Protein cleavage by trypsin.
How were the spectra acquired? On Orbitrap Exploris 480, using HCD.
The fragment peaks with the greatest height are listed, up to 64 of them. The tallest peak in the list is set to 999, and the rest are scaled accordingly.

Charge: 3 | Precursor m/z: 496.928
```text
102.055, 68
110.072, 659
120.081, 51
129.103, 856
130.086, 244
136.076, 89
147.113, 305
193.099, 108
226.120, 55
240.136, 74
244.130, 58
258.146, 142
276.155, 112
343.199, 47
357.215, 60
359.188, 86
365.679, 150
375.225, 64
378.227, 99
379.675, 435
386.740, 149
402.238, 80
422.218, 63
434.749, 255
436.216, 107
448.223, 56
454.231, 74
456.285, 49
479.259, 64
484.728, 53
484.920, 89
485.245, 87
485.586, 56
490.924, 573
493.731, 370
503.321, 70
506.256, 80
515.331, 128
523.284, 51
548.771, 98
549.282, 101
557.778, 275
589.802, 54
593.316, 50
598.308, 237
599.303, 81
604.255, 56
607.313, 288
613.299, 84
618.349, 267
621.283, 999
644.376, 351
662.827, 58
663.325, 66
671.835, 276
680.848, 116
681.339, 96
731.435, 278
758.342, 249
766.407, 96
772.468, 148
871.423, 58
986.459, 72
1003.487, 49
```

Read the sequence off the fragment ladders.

Converting the precursor at m/z 496.928 (3+) to neutral mass gives 1487.762 Da.

Starting from water plus a proton (19.018), the y series reads from the C-terminus:
y1 147.113: +128.095 = K
y2 276.155: +129.042 = E
y3 375.225: +99.070 = V
y4 503.321: +128.096 = K
y5 618.349: +115.028 = D
y6 731.435: +113.086 = L/I
Interval from the last y ion to the full peptide (MH+): 757.33 = a gap, left open

b series, N-terminal end first, starting from the mass of a proton (1.007):
b? 359.188: +358.181 = a gap, left open
b? 506.256: +147.068 = F
b? 621.283: +115.027 = D
b? 758.342: +137.059 = H
b? 871.423: +113.081 = L/I
b? 986.459: +115.036 = D

Result: [358.181]FDHLDKVEK, incomplete where a mass is shown. Each L may be isoleucine.

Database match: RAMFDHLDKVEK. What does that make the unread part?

358.181 Da is RAM, whose residues add up to 358.179.
Calculated mass 1487.755 Da; observed 1487.762 Da.

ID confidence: 99%
Assignments:
* 102.055 = imm E
* 110.072 = imm H
* 120.081 = imm F
* 129.103 = y1-H2O
* 130.086 = y1-NH3
* 147.113 = y1
* 244.130 = DK internal
* 258.146 = y2-H2O
* 276.155 = y2
* 343.199 = DKV internal
* 357.215 = y3-H2O
* 359.188 = b3
* 375.225 = y3
* 379.675 = b6^2+
* 434.749 = y7^2+
* 436.216 = b7^2+
* 456.285 = LDKV internal
* 484.728 = b8-H2O^2+
* 490.924 = precursor-H2O^3+
* 493.731 = b8^2+
* 503.321 = y4
* 506.256 = b4
* 548.771 = b9-H2O^2+
* 557.778 = b9^2+
* 598.308 = b10-H2O^2+
* 604.255 = b5-NH3
* 607.313 = b10^2+
* 618.349 = y5
* 621.283 = b5
* 662.827 = b11-H2O^2+
* 663.325 = b11-NH3^2+
* 671.835 = b11^2+
* 731.435 = y6
* 758.342 = b6
* 871.423 = b7
* 986.459 = b8